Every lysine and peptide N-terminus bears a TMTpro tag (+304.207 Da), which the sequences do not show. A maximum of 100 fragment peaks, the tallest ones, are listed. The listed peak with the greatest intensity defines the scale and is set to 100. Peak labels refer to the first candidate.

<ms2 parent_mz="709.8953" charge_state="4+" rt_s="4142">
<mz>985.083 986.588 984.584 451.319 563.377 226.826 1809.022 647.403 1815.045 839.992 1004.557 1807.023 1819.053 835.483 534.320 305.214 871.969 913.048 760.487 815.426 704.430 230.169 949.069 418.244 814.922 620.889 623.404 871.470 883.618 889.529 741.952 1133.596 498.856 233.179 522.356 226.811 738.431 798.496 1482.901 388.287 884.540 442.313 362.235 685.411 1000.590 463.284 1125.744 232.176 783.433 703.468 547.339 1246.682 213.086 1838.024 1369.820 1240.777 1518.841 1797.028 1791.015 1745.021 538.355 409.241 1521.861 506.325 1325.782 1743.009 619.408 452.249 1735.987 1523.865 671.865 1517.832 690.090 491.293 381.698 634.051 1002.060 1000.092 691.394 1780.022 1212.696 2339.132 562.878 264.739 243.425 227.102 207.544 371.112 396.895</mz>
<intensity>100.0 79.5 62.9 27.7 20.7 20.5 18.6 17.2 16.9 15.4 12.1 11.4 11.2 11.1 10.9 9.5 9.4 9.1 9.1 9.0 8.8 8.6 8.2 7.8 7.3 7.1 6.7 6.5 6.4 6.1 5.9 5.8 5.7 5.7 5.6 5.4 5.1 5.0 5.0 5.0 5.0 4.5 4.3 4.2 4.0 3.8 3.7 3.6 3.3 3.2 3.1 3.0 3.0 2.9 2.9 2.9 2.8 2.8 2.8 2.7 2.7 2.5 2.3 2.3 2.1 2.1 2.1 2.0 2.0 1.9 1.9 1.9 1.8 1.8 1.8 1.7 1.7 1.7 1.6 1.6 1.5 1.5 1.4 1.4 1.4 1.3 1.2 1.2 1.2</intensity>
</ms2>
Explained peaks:
305.214 → whole tag
409.241 → y5-H2O++
418.244 → y5++
451.319 → y1+
452.249 → b1+
522.356 → y2+
623.404 → y3+
671.865 → b6++
738.431 → y4+
814.922 → b10++
815.426 → b10++ iso1
835.483 → y5+
871.470 → b11++
871.969 → b11++ iso1
Best candidate: M(ox)AEEEKTAGGLFIPDTAK
Chance of being right: 0.90
Other candidates: -
Modified residues: oxidation on M1 | Elemental formula: C107[13C]21H209N23[15N]6O39S | Error: +0.4 ppm | Explained intensity: 15% | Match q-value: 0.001 | Protein match: Co-chaperonin GroES (groES, Q6MRI2) | Position in protein: 20-37 | Residues the ladder does not order: A2-K6, T7-G10, F12-I13
Likely interfering peptide: GTAILEDELKK/3 at m/z 710.44, with b2+ 463.284, b3+ 534.320, b4+ 647.403, b5+ 760.487, y2+ 883.618, b6+ 889.529, b7+ 1004.557, y4+ 1125.744, b8+ 1133.596, y5+ 1240.777, b9+ 1246.682, y6+ 1369.820, y7+ 1482.901

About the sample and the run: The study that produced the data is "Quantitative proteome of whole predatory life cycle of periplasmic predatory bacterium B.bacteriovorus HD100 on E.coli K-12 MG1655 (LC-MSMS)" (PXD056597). The analysed material came from Bdellovibrio bacteriovorus HD100. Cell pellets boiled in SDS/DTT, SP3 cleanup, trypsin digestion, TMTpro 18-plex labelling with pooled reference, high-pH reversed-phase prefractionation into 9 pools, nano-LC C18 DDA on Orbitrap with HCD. Recorded for this sample: strain: HD100 and K-12 MG1655; material: cell pellet; genotype: wild type; medium: Ca/HEPES buffer. The proteins had been digested by trypsin. Mass spectrometer: Orbitrap Fusion Lumos.